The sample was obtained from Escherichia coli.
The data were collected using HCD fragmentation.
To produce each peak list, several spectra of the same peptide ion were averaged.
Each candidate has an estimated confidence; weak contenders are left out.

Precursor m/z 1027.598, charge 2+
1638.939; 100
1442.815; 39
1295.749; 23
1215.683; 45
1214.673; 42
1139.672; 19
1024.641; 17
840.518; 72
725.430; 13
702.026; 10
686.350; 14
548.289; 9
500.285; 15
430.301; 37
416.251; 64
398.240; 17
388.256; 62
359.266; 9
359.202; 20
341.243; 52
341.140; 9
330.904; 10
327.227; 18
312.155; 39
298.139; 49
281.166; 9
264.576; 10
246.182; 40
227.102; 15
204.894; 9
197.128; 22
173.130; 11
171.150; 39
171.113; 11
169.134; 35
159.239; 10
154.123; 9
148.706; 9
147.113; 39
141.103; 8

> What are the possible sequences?
KSSIPVFGVDALPEALALVK
Confidence in the match: very strong

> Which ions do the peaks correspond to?
147.11 (y1+); 169.13 (PV-CO internal); 197.13 (PV internal); 227.10 (PE internal); 246.18 (y2+); 298.14 (PEA internal); 359.27 (y3+); 388.26 (a4+); 398.24 (b4-H2O+); 416.25 (b4+); 430.30 (y4+); 500.29 (PVFGV internal); 840.52 (y8+); 1024.64 (y10+); 1139.67 (y11+); 1214.67 (b12+); 1215.68 (b12+ M+1); 1295.75 (y13+); 1442.82 (y14+); 1638.94 (y16+)